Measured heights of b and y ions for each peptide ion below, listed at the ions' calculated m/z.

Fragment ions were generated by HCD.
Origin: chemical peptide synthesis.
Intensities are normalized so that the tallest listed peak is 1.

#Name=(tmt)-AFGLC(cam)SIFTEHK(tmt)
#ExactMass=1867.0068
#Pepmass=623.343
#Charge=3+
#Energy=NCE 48
257.171   0.22 <y2^2>
301.207   0.24 <b1>
376.276   0.60 <y1>
448.276   0.24 <b2>
505.297   1.00 <b3>
513.335   0.35 <y2>
618.381   0.45 <b4>
642.377   0.07 <y3>
743.425   0.07 <y4>
778.412   0.25 <b5>
865.444   0.19 <b6>
890.493   0.05 <y5>
978.528   0.02 <b7>

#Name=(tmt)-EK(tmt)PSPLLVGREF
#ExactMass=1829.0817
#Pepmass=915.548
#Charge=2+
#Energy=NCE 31
359.213   0.34 <b1>
508.251   0.29 <y4>
555.850   0.21 <b6^2>
607.320   0.14 <y5>
612.392   0.58 <b7^2>
661.926   0.62 <b8^2>
690.437   0.08 <b9^2>
716.471   0.76 <b2>
720.404   0.12 <y6>
736.445   1.00 <y11^2>
768.487   0.62 <b10^2>
833.009   0.80 <b11^2>
900.555   0.31 <b4>
930.541   0.16 <y8>
1110.692   0.12 <b6>
1114.625   0.81 <y10>
1223.776   0.17 <b7>
1322.845   0.20 <b8>
1471.883   0.12 <y11>

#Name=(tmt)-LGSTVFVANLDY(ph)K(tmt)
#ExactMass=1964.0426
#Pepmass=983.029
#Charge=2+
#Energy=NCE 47
343.254   0.66 <b1>
376.276   0.48 <y1>
400.276   0.43 <b2>
487.308   0.67 <b3>
588.355   1.00 <b4>
619.305   0.27 <y2>
687.424   0.69 <b5>
734.332   0.11 <y3>
834.492   0.60 <b6>
847.416   0.06 <y4>
933.561   0.13 <b7>
1004.598   0.08 <b8>
1032.496   0.05 <y6>